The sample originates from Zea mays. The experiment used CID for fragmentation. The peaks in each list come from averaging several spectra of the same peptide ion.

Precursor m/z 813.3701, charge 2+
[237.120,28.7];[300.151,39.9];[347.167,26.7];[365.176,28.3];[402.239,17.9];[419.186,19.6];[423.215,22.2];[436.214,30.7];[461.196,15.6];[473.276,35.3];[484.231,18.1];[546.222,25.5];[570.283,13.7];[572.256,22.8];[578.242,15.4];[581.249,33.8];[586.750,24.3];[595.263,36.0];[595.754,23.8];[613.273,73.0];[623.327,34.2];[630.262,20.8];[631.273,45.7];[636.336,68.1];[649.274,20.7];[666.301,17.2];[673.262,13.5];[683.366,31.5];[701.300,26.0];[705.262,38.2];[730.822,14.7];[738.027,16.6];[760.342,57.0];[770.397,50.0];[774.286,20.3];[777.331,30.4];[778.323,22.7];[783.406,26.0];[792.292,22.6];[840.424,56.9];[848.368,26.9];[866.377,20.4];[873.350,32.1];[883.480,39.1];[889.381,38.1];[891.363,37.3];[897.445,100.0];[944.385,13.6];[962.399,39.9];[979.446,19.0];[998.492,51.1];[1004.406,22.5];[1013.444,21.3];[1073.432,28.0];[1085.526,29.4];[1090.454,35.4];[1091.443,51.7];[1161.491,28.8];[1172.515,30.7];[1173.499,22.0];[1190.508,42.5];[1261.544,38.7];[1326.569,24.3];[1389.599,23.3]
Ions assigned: y_2 +AF 237.120, y_3 +Q 365.176, y_4 +A 436.214, y_8 866.377, y_9 +F 1013.444, y_12 +PSE 1326.569, b_3 +GLE 300.151, b_5 +PS 484.231, b_6 +E 613.273, b_7 +F 760.342, b_8 +E 889.381, b_9 +D 1004.406, b_10 +S 1091.443, b_11 +V 1190.508, b_12 +A 1261.544, b_13 +Q 1389.599, y_3-H2O 347.167, y_4-NH3 419.186, y_8-H2O 848.368, b_6-H2O 595.263, b_10-H2O 1073.432, PSEF internal 461.196, PSEFED internal 705.262
Possible peptides:
1. GLEPSEFEDSVAQAF: 99%
Molecular formula: C72H104N16O27
Theoretical neutral mass: 1624.7257 Da
Backbone bonds with an ion: 10 of 14
Stretches of unproven order: G1-E3, P4-S5, A14-F15